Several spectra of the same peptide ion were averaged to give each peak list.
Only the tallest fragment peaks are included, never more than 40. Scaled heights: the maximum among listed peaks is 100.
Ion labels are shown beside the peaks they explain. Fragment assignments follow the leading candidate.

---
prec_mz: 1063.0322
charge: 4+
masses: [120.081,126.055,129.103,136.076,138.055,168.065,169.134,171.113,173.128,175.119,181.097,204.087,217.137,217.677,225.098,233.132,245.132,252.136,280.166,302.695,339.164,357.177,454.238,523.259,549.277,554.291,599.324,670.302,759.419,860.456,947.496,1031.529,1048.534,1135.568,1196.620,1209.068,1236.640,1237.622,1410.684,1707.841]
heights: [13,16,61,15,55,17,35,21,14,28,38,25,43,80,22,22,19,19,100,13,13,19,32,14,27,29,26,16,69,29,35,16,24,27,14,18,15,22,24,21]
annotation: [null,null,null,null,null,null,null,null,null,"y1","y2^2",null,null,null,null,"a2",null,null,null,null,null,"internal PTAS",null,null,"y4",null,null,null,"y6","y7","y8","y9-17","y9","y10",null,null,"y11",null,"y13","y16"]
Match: M(ox)LPN(deam)N(deam)KPTATTVTAPVTVPTASTTEPTVSSTSTSTPISTWR
How sure: 0.90
Modified residues: oxidation on M1, deamidation on N4 and deamidation on N5
Theoretical neutral mass: 4248.0995 Da
Protein match: Murein hydrolase activator NlpD (nlpD, P0ADA3)
Position in protein: 221-261
Protein's organism: Escherichia coli

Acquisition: The analysed material came from Escherichia coli. Peptide fragmentation: HCD.